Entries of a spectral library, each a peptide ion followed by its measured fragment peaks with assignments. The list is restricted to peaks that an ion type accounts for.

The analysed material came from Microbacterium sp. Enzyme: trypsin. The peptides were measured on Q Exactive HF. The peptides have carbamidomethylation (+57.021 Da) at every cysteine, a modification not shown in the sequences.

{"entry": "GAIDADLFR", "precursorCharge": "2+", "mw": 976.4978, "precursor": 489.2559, "peakList": {"86.097": [100.0, "Imm-L/I"], "101.071": [12.0, "a2"], "120.081": [1.5, "Imm-F"], "129.066": [8.8, "b2"], "158.092": [1.5, "y1-NH3"], "175.119": [8.6, "y1"], "201.123": [4.1, "int. ID-CO"], "229.119": [10.1, "int. ID"], "242.150": [3.5, "b3"], "300.156": [1.0, "int. AID"], "302.099": [3.5, "int. DAD"], "305.161": [3.2, "y2-NH3"], "322.188": [3.2, "y2"], "415.183": [1.3, "int. IDAD"], "435.272": [15.5, "y3"], "550.298": [8.6, "y4"], "621.335": [25.1, "y5"], "736.363": [46.1, "y6"], "849.448": [6.9, "y7"]}}
Probability correct: 0.99

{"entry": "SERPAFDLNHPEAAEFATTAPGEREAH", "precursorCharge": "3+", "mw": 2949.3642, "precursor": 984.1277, "peakList": {"227.104": [12.9, "b4-NH3²⁺"], "298.137": [18.5, "int. PEA"], "334.140": [4.9, "int. AFD"], "369.176": [12.2, "int. PEAA"], "373.183": [29.2, "b3"], "498.219": [11.3, "int. PEAAE"], "512.255": [4.8, "y4"], "658.319": [5.5, "int. PAFDLN"], "688.330": [10.1, "b6"], "698.325": [10.5, "y6"], "732.849": [5.4, "b13²⁺"], "795.374": [100.0, "y7"], "803.365": [44.9, "b7"], "832.884": [5.2, "b15²⁺"], "866.411": [34.6, "y8"], "916.437": [5.7, "b8"], "967.458": [33.3, "y9"], "1030.493": [43.7, "b9"], "1068.505": [49.7, "y10"], "1139.546": [50.9, "y11"], "1150.535": [5.6, "b10-NH3"], "1167.556": [76.7, "b10"], "1286.602": [26.8, "y12"], "1415.645": [12.4, "y13"], "1486.686": [13.5, "y14"], "1487.692": [15.6, "y14 M+1"], "1557.738": [5.2, "y15"], "1783.822": [16.7, "y17"], "1784.833": [31.5, "y17 M+1"]}}
Probability correct: 0.99

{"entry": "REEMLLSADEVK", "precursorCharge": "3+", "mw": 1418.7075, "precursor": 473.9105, "peakList": {"102.055": [4.2, "Imm-E"], "104.053": [26.7, "Imm-M"], "129.103": [16.8, "y1-H2O"], "130.087": [12.4, "y1-NH3"], "131.082": [18.5, "int. SA-CO"], "147.113": [22.7, "y1"], "159.077": [14.8, "int. SA"], "173.128": [3.9, "int. LS-CO"], "183.113": [4.4, "int. LS-H2O"], "187.072": [8.5, "int. AD"], "201.123": [7.3, "int. LS"], "245.077": [22.0, "int. DE"], "246.182": [35.2, "y2"], "274.104": [17.7, "int. SAD"], "316.113": [7.5, "int. ADE"], "344.145": [6.9, "int. DEV"], "357.213": [9.6, "y3-H2O"], "375.224": [9.2, "y3"], "387.196": [7.6, "a3"], "398.172": [3.3, "b3-NH3"], "403.146": [25.1, "int. SADE"], "415.193": [58.2, "b3"], "490.253": [19.1, "y4"], "518.241": [21.6, "a4"], "546.235": [96.7, "b4"], "561.289": [21.5, "y5"], "631.323": [49.2, "a5"], "648.321": [72.7, "y6"], "659.319": [100.0, "b5"], "744.406": [7.7, "a6"], "761.405": [22.0, "y7"], "772.398": [12.2, "b6"]}}
Probability correct: 0.99